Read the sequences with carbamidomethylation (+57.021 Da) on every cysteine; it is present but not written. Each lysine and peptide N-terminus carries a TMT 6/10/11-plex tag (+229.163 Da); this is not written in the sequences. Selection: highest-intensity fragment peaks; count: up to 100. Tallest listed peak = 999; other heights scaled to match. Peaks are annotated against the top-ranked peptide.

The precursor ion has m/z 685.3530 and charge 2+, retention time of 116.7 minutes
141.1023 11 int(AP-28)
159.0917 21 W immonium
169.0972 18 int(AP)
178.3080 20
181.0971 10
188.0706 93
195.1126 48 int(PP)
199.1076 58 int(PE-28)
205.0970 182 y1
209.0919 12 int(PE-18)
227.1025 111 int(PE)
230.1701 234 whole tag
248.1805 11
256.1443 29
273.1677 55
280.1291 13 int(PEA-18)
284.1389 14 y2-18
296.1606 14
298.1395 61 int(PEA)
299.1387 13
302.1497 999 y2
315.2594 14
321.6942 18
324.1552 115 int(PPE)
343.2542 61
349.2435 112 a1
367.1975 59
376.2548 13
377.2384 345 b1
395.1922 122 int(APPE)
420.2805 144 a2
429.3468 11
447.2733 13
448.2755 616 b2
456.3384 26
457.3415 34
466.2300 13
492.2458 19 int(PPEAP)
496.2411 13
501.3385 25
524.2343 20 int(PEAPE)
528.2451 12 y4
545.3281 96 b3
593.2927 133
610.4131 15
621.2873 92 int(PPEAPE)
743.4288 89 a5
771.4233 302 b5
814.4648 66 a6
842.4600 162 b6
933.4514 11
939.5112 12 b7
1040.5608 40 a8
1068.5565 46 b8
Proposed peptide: FAPPEAPEPW (0.99)
Modified residues: only the fixed ones; Formula: C64[13C]4H93N12[15N]O17; Precursor error: -0.2 ppm; Precursor neutral mass: 1368.691 Da; Termini: one end was not made by the enzyme

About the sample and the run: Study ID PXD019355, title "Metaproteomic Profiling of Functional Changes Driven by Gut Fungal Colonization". Organism(s): Mus musculus. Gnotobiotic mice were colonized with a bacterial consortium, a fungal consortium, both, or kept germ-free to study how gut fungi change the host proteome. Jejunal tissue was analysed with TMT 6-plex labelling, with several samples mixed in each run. Sample conditions: material: jejunal tissue. Proteolytic enzyme: trypsin. The peptide ions were fragmented by HCD; the mass spectrometer was Orbitrap Fusion Lumos.